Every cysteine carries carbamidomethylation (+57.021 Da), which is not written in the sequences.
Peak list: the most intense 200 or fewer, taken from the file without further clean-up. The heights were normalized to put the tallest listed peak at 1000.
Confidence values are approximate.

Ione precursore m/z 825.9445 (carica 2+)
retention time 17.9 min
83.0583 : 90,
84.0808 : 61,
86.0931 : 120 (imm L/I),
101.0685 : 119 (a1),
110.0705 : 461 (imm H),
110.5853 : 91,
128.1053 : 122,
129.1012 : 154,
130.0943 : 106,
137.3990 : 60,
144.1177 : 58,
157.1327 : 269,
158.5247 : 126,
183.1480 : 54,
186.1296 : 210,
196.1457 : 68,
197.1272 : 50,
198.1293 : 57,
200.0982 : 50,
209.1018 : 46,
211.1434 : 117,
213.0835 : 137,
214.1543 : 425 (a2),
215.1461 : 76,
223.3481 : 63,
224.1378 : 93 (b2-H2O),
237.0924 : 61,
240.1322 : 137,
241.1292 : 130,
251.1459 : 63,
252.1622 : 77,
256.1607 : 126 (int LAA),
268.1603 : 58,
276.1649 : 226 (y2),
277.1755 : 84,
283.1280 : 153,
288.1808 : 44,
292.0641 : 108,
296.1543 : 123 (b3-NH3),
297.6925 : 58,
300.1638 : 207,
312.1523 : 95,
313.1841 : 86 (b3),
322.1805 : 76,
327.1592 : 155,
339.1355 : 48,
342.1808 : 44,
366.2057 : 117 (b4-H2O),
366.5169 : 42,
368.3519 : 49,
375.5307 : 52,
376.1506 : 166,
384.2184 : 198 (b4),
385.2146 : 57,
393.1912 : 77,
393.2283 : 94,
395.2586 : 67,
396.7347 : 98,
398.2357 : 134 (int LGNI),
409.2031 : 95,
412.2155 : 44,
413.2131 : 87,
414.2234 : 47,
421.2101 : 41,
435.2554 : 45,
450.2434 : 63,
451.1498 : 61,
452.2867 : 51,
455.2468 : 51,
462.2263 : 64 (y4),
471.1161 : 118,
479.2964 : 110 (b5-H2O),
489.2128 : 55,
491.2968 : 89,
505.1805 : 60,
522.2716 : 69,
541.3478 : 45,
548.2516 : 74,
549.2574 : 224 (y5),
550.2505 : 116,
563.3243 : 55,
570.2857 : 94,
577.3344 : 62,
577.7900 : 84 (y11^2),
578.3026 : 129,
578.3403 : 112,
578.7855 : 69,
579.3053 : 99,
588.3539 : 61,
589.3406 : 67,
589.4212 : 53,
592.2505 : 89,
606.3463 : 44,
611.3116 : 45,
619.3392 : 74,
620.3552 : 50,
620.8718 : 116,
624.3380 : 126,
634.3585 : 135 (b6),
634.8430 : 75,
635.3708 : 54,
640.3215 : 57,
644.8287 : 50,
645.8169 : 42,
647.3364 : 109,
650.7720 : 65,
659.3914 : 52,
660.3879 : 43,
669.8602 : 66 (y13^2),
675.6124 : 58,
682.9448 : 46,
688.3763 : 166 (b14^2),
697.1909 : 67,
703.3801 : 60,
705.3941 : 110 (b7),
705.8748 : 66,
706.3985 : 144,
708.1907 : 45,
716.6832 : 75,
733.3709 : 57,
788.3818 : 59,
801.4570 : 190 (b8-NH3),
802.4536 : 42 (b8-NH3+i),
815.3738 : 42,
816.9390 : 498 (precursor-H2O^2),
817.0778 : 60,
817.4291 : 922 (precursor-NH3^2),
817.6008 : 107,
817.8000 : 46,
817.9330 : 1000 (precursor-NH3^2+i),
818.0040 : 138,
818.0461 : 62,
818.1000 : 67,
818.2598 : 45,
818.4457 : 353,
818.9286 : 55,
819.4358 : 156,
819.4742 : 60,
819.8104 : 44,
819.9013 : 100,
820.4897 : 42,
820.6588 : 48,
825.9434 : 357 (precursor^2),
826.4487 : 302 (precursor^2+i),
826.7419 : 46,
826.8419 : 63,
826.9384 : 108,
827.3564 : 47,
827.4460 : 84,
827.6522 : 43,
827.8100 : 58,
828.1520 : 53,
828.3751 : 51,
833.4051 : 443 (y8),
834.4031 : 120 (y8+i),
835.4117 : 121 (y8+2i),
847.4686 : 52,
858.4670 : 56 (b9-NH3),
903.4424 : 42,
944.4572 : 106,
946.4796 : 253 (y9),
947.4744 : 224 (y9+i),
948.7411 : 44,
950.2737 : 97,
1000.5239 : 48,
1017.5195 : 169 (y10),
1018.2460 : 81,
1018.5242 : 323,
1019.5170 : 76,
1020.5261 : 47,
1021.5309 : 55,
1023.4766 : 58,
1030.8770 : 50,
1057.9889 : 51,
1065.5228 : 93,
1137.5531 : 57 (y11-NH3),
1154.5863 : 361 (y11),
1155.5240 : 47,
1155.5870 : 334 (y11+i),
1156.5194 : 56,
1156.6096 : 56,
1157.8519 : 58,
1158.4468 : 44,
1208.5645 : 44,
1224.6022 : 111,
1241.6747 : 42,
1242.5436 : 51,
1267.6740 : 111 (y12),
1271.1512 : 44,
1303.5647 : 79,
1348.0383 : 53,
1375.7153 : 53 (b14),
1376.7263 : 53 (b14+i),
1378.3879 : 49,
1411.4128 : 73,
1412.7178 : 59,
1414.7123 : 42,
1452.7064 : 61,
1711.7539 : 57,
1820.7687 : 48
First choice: QLAALHALGNISGETR - secure
Elemental formula: C70H119N23O23
Neutral mass: 1649.874 Da
Order taken from the database: Q1-A3, G9-I11, G13-E14, T15-R16

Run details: Proteins were proteolysed with trypsin. The instrument was 6540 Q-TOF LC/MS.